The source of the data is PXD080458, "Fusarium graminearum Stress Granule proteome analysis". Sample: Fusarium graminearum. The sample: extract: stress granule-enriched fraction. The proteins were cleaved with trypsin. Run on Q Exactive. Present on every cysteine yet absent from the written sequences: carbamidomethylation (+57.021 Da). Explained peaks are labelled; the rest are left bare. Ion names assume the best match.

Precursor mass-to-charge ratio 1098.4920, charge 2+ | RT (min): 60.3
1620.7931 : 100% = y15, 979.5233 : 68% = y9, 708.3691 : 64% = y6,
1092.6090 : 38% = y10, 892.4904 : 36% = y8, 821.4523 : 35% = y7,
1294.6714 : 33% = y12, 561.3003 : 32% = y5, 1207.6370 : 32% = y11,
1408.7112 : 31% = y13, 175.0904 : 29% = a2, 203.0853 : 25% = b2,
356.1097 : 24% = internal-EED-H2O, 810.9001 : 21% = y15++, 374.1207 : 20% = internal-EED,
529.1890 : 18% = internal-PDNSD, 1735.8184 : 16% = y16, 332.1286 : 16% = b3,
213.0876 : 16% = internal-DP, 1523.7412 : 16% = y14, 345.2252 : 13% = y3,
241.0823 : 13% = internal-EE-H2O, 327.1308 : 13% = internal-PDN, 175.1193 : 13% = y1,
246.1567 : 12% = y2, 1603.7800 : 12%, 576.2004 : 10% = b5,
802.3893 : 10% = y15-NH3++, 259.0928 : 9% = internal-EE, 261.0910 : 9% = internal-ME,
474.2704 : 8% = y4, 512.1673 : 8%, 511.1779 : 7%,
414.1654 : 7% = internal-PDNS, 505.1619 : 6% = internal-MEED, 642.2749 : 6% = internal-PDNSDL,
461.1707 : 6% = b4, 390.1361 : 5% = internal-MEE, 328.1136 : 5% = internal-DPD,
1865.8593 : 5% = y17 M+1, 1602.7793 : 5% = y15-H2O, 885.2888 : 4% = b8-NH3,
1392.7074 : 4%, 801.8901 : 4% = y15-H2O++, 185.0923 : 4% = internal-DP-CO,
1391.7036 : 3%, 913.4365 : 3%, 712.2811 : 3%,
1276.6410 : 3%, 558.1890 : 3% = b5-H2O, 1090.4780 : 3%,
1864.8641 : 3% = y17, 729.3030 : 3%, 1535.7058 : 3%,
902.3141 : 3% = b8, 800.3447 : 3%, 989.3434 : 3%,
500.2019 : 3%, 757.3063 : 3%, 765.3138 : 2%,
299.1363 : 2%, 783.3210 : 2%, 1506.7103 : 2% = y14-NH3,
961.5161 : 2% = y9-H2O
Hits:
  AMEEDPDNSDLSAIFSEVAR | 0.99
Modifications: none
Formula: C91H142N24O37S
Monoisotopic mass: 2194.9688 Da
Error: +0.3 ppm
Intensity explained: 92%
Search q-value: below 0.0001
Protein match: calcium/calmodulin-dependent protein kinase (FUG_LOCUS477335, A0A4E9EI19)
Observed mass: 2194.969 Da